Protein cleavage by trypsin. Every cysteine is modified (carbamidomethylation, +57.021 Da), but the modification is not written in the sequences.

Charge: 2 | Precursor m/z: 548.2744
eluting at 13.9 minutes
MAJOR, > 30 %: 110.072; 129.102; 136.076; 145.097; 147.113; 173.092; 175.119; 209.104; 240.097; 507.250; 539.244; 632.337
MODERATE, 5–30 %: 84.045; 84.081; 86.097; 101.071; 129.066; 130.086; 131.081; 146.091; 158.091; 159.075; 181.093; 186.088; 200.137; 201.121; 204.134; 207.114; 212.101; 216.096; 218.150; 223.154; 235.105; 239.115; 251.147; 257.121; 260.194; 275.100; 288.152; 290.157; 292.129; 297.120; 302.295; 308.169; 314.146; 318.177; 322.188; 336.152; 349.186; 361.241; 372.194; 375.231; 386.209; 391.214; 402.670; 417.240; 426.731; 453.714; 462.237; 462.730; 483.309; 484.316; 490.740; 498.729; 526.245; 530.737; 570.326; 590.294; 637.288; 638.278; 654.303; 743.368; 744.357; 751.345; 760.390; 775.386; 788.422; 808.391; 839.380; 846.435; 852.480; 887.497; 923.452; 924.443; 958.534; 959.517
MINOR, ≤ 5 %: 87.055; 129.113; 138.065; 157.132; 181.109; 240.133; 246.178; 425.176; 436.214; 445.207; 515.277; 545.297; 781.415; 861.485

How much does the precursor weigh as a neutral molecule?
1094.534 Da, from (m/z − 1.00728) × 2.

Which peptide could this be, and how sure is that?
TAYQSQVNGK (99%)

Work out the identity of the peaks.
y1: 147.113
y2: 204.134
y3: 318.177
y4: 417.240
y5: 545.297
y6: 632.337
y7: 760.390
y8: 923.452
y8^2: 462.237
b2: 173.092
b3: 336.152
y1-18: 129.102
y1-17: 130.086
y7-17: 743.368
y7-17^2: 372.194
y8-17^2: 453.714
a2: 145.097
imm. Q-17: 84.045
imm. K-17: 84.081
imm. N: 87.055
imm. Q: 101.071
imm. Y: 136.076

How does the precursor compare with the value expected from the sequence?
The calculated m/z comes out at 548.2751, for an error of -1.3 ppm.

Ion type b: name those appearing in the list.
b2 and b3.